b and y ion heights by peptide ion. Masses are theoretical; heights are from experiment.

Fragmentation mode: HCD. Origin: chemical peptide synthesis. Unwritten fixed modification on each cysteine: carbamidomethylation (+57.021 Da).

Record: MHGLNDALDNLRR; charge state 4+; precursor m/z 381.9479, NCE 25
-----
* [175.119,0.050] = y1
* [262.824,0.020] = y6+++
* [269.107,0.100] = b2
* [277.131,0.020] = b5++
* [279.677,0.260] = y4++
* [326.128,0.130] = b3
* [334.645,0.070] = b6++
* [337.191,0.570] = y5++
* [393.733,1.000] = y6++
* [429.251,0.310] = y7++
* [439.212,0.060] = b4
* [486.765,0.200] = y8++
* [543.786,0.010] = y9++
* [553.255,0.050] = b5
* [668.282,0.150] = b6
* [739.319,0.020] = b7
-----

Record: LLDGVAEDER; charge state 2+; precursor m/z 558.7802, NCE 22
-----
* [175.119,0.020] = y1
* [227.175,0.450] = b2
* [304.162,0.110] = y2
* [342.202,0.140] = b3
* [399.224,0.060] = b4
* [419.188,0.040] = y3
* [445.696,0.040] = y8++
* [498.292,0.170] = b5
* [502.238,0.080] = y9++
* [548.231,0.120] = y4
* [569.329,0.040] = b6
* [619.268,0.620] = y5
* [698.372,0.010] = b7
* [718.337,0.060] = y6
* [775.358,0.220] = y7
* [813.399,0.040] = b8
* [890.385,1.000] = y8
* [1003.469,0.070] = y9
-----

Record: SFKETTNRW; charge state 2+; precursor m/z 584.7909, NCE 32
-----
* [205.097,0.020] = y1
* [235.108,0.100] = b2
* [361.198,0.030] = y2
* [363.203,0.040] = b3
* [467.741,0.830] = y7++
* [475.241,0.080] = y3
* [482.746,0.070] = b8++
* [492.245,0.240] = b4
* [541.275,0.110] = y8++
* [576.289,0.280] = y4
* [593.293,0.020] = b5
* [677.337,0.690] = y5
* [806.379,1.000] = y6
* [934.474,0.360] = y7
-----

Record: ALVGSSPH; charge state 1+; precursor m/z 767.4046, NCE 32
-----
* [156.077,0.250] = y1
* [185.128,0.060] = b2
* [253.130,1.000] = y2
* [284.197,0.030] = b3
* [340.162,0.120] = y3
* [341.218,0.040] = b4
* [427.194,0.040] = y4
* [484.215,0.200] = y5
* [583.283,0.170] = y6
-----

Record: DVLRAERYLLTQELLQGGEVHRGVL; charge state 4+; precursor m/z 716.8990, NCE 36
-----
* [132.102,0.050] = y1
* [215.103,0.020] = b2
* [291.180,0.100] = y5++
* [340.714,0.090] = y6++
* [405.235,0.020] = y7++
* [420.738,0.020] = b7++
* [433.746,0.060] = y8++
* [444.293,0.100] = y4
* [462.257,0.110] = y9++
* [484.288,0.010] = b4
* [526.286,0.070] = y10++
* [529.954,0.030] = b13+++
* [558.812,0.040] = b9++
* [581.352,0.230] = y5
* [582.828,0.040] = y11++
* [615.354,0.120] = b10++
* [665.878,0.140] = b11++
* [667.037,0.020] = b17+++
* [680.420,0.130] = y6
* [684.367,0.030] = b6
* [729.907,0.290] = b12++
* [794.428,1.000] = b13++
* [809.463,0.040] = y7
* [850.970,0.540] = b14++
* [866.484,0.090] = y8
* [907.512,0.260] = b15++
* [923.506,0.330] = y9
* [971.541,0.050] = b16++
* [1000.052,0.020] = b17++
* [1028.563,0.030] = b18++
* [1051.564,0.110] = y10
* [1093.084,0.040] = b19++
* [1164.648,0.010] = y11
-----

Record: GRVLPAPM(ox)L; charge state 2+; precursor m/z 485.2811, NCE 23
-----
* [132.102,0.030] = y1
* [279.137,0.030] = y2
* [297.690,0.010] = b6++
* [346.216,0.240] = b7++
* [376.190,0.720] = y3
* [419.734,0.290] = b8++
* [426.282,0.200] = b4
* [447.227,0.020] = y4
* [523.335,0.020] = b5
* [544.280,0.120] = y5
* [594.372,1.000] = b6
* [691.425,0.010] = b7
* [838.460,0.080] = b8
-----

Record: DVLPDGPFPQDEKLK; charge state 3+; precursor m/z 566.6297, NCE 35
-----
* [147.113,0.167] = y1
* [215.103,1.000] = b2
* [260.197,0.148] = y2
* [328.187,0.093] = b3
* [388.292,0.093] = y3
* [429.240,0.241] = y7++
* [502.774,0.037] = y8++
* [517.334,0.167] = y4
* [551.301,0.056] = y9++
* [579.811,0.315] = y10++
* [597.288,0.019] = b6
* [632.361,0.148] = y5
* [637.325,0.111] = y11++
* [685.851,0.685] = y12++
* [742.393,0.167] = y13++
* [760.420,0.093] = y6
* [857.473,0.796] = y7
* [1004.541,0.074] = y8
* [1101.594,0.074] = y9
* [1158.615,0.148] = y10
* [1273.642,0.093] = y11
-----

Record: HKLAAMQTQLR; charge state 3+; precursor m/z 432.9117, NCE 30
-----
* [175.119,0.180] = y1
* [259.158,0.020] = y4++
* [261.163,0.100] = b5++
* [266.161,0.080] = b2
* [288.203,0.160] = y2
* [326.684,0.060] = b6++
* [379.245,0.070] = b3
* [390.713,0.050] = b7++
* [416.262,0.280] = y3
* [450.282,0.090] = b4
* [517.309,1.000] = y4
* [521.319,0.250] = b5
* [645.368,0.650] = y5
* [652.360,0.130] = b6
* [776.408,0.070] = y6
* [847.445,0.020] = y7
-----

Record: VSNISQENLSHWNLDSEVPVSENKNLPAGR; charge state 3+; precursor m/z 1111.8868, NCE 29
-----
* [175.119,0.020] = y1
* [187.108,0.020] = b2
* [232.140,0.020] = y2
* [301.151,0.210] = b3
* [400.230,0.280] = y4
* [414.235,0.100] = b4
* [435.251,0.020] = y8++
* [501.267,0.040] = b5
* [513.314,0.060] = y5
* [543.289,0.110] = y10++
* [592.823,0.020] = y11++
* [627.357,0.100] = y6
* [629.325,0.020] = b6
* [641.349,0.910] = y12++
* [690.883,0.160] = y13++
* [755.452,0.050] = y7
* [758.368,0.030] = b7
* [798.921,0.120] = y15++
* [811.900,0.050] = b14++
* [856.434,0.050] = y16++
* [869.495,0.070] = y8
* [872.411,0.030] = b8
* [912.929,0.060] = b16++
* [977.451,0.080] = b17++
* [985.495,0.040] = b9
* [998.538,0.050] = y9
* [1026.985,0.040] = b18++
* [1063.037,0.060] = y19++
* [1072.527,0.020] = b10
* [1085.570,0.180] = y10
* [1131.567,0.080] = y20++
* [1175.083,0.110] = y21++
* [1184.638,0.050] = y11
* [1209.586,0.060] = b11
* [1231.625,0.040] = y22++
* [1281.691,1.000] = y12
* [1288.646,0.080] = y23++
* [1354.151,0.080] = b24++
* [1380.759,0.040] = y13
* [1395.665,0.050] = b12
* [1417.197,0.040] = y25++
* [1460.713,0.180] = y26++
* [1467.715,0.030] = b26++
* [1509.708,0.030] = b13
* [1517.255,0.020] = y27++
* [1596.834,0.030] = y15
* [1711.861,0.020] = y16
* [1737.819,0.030] = b15
-----

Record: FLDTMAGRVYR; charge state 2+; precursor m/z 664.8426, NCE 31
-----
* [175.119,0.230] = y1
* [261.160,0.100] = b2
* [338.182,0.020] = y2
* [376.187,0.070] = b3
* [426.729,0.020] = y7++
* [437.251,0.050] = y3
* [477.253,1.000] = y8++
* [534.766,0.110] = y9++
* [591.308,0.070] = y10++
* [608.275,0.010] = b5
* [650.373,0.030] = y5
* [721.410,0.030] = y6
* [892.435,0.030] = b8
* [953.499,0.020] = y8
* [991.503,0.010] = b9
* [1068.526,0.050] = y9
* [1154.566,0.110] = b10
-----